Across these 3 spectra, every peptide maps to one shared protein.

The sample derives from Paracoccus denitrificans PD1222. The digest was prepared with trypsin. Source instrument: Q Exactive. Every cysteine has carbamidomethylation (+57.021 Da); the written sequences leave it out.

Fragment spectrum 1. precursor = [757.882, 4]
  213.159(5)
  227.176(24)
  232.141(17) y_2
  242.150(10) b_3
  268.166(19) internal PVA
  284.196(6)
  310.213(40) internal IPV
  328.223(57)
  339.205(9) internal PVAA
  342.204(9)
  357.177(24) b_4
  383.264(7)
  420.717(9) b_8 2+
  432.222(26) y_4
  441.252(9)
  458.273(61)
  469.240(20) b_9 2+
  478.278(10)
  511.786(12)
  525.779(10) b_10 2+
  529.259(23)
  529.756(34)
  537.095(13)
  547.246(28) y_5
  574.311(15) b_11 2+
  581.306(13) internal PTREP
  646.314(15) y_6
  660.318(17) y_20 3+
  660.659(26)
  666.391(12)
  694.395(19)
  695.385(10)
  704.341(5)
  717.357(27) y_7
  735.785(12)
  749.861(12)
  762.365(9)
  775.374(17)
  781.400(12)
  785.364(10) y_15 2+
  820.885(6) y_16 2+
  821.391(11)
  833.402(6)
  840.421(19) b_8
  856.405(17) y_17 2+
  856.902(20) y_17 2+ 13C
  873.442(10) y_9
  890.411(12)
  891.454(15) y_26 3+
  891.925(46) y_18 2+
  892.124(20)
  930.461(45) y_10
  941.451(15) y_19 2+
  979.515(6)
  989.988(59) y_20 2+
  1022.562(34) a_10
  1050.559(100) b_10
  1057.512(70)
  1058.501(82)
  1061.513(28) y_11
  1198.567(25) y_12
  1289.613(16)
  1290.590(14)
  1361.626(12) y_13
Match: AGIDPTREPIPVAAAAHYHMGGVAVDAEGR [99%]

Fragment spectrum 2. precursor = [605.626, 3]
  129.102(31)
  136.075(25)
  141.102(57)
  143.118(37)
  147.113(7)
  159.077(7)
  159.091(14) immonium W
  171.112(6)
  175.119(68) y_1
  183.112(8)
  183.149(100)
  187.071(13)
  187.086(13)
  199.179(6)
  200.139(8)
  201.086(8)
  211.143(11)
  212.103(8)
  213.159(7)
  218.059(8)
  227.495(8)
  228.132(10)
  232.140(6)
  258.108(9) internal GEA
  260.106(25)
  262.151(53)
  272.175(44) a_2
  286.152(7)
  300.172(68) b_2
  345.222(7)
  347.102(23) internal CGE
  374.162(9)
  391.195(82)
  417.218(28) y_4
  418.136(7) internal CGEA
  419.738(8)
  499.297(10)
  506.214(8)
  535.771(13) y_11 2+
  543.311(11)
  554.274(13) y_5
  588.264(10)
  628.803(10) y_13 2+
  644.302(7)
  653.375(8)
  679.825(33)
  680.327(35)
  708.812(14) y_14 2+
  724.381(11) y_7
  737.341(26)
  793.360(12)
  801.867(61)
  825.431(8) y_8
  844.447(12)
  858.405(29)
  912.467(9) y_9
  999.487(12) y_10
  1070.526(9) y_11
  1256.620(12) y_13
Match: LWVCGEASSTGLHGANR [99%]

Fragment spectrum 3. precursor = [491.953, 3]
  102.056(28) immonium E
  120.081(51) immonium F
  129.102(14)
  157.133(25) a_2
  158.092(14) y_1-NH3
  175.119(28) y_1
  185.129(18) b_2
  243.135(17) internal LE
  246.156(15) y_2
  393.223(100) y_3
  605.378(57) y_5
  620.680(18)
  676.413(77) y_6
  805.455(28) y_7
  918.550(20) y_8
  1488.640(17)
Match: LASNGLLEALVFAR [99%]

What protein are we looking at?
L-aspartate oxidase (Pden_4431, A1BAF1).

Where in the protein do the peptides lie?
AGIDPTREPIPVAAAAHYHMGGVAVDAEGR (323-352), LWVCGEASSTGLHGANR (358-374), LASNGLLEALVFAR (375-388).

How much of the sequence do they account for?
61 of 521 amino acid residues (12%).